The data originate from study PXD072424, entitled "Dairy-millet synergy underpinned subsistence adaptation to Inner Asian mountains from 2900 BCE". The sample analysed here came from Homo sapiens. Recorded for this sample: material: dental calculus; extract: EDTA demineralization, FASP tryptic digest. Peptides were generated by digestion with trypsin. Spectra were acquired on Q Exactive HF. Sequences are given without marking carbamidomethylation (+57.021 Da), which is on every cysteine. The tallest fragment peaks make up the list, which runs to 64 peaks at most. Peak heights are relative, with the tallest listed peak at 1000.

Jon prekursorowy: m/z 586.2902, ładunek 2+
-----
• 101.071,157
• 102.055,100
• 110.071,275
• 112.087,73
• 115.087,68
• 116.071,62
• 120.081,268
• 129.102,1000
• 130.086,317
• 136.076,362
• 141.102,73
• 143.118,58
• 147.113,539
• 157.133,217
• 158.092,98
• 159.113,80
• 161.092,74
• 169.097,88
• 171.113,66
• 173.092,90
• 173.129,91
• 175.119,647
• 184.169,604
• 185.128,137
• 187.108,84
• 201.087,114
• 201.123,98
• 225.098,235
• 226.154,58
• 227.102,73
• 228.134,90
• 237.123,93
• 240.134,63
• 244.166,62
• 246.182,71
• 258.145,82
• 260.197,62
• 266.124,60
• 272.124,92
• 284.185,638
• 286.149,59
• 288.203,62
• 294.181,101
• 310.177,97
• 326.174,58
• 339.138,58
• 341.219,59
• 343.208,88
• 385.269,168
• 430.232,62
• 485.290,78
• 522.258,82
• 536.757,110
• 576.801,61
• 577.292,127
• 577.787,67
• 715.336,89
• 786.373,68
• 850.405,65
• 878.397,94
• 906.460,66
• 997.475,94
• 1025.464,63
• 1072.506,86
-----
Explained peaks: 102.055 E immonium, 112.087 R-NH3 immonium, 120.081 F immonium, 129.102 y1-H2O, 130.086 y1-NH3, 136.076 Y immonium, 147.113 y1, 159.113 a2, 169.097 b2-H2O, 187.108 b2, 294.181 y2, 536.757 y8 2+, 715.336 b6, 850.405 a7, 878.397 b7, 997.475 a8, 1025.464 b8, 1072.506 y8
Peptide matches:
- VSQ[Deamidated]NREYFK (medium, 65%)
- VSQN[Deamidated]REYFK (very low, 30%)
Positional isomers that this scan does not fully resolve.
From protein: Neutrophil gelatinase-associated lipocalin (LCN2, P80188) | Position in protein: 146-154 | Taxon: Homo sapiens | Neutral mass: 1170.566 Da